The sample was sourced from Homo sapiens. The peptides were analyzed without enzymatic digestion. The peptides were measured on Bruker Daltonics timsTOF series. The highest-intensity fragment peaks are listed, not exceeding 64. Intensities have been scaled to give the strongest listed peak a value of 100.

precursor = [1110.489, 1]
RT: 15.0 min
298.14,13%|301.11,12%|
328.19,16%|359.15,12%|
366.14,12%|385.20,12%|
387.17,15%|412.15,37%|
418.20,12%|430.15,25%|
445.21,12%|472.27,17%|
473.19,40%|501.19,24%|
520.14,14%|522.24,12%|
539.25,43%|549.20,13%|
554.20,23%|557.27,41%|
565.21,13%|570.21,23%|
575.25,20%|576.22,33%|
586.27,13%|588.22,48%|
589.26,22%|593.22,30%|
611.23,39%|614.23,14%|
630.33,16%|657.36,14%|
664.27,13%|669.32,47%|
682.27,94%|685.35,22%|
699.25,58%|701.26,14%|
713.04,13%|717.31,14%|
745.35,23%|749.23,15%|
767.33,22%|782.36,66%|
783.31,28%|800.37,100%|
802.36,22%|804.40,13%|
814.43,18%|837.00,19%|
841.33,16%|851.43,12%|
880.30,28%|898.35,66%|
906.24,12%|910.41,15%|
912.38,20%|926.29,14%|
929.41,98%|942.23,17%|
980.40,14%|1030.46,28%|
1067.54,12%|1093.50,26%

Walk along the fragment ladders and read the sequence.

Neutral mass 1109.482 Da (precursor m/z 1110.489, 1+).

From a start of water plus a proton (19.018), the y ions read from the C-terminal end:
y ion 554.20: +535.18 = an unassigned stretch
y ion 611.23: +57.03 = G
y ion 682.27: +71.04 = A
y ion 783.31: +101.04 = T
y ion 898.35: +115.04 = D
The gap from the last y ion to the whole peptide (MH+) is 212.14, which corresponds to a gap, perhaps L/I + V

From a start of one proton (1.007), the b ions read from the N-terminal end:
b ion 328.19: +327.18 = an unassigned stretch
b ion 685.35: +357.16 = an unassigned stretch
b ion 800.37: +115.02 = D
b ion 929.41: +129.04 = E
The gap from the last b ion to the whole peptide (MH+, less water) is 163.07, which corresponds to Y

The complement of y 554.20 lies 128.05 from b 685.35: Q

Result: [gap 212.14]DTAGQDEY, incomplete where a mass is shown.

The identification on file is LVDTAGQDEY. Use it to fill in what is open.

212.14: LV, 212.152 by calculation
The whole peptide comes to 1109.488 Da, against 1109.482 measured.

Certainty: 0.99
Peaks accounted for: [(800.37, "b8"), (929.41, "b9"), (682.27, "y6"), (782.36, "b8-H2O"), (898.35, "y8"), (611.23, "y5"), (593.22, "y5-H2O"), (783.31, "y7"), (430.15, "GQDE internal"), (554.20, "y4"), (685.35, "b7"), (912.38, "b9-NH3"), (328.19, "b3"), (657.36, "a7")]